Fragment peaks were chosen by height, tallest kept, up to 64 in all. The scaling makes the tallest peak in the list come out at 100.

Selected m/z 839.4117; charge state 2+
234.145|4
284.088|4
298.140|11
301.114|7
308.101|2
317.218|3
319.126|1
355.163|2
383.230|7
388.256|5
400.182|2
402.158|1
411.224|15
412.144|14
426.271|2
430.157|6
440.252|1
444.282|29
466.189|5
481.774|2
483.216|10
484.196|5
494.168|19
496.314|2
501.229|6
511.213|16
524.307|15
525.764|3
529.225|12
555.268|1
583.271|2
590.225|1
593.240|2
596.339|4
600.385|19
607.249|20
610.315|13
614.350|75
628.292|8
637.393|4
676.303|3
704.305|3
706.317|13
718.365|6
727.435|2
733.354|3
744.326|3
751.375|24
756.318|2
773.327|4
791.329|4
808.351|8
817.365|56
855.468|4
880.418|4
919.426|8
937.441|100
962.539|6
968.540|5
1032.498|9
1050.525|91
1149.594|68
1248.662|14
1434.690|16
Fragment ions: y2 (234.145); b3-H2O (284.088); internal-GDQ (301.114); internal-C(+47.98)R (308.101); internal-GDQV (400.182); b4-H2O (412.144); y4-H2O (426.271); b4 (430.157); y4 (444.282); internal-GEC(+47.98)R (494.168); a5 (501.229); b5-H2O (511.213); y9^2 (525.764); b5 (529.225); y5 (600.385); b6 (628.292); y6 (751.375); y7 (880.418); y8-H2O (919.426); y8 (937.441); y9 (1050.525); y10 (1149.594); y11 (1248.662)
Leading candidate: EGDQVVIGEC(+47.98)RPLSK - high, 90%
Theoretical neutral mass: 1676.8039 Da
Share of listed intensity explained: 56%
From protein: Small ribosomal subunit protein uS17 N-terminal domain-containing protein (PPAR00522_LOCUS7061, A0A7S0UW42)

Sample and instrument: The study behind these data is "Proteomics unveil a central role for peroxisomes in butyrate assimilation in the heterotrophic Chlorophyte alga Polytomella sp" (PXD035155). Organism(s): Polytomella sp. SAG 198.80. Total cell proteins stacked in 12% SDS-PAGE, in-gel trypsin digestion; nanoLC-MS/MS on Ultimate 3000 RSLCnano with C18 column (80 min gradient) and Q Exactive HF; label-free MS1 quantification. Enzyme: trypsin. Spectra from Q Exactive HF.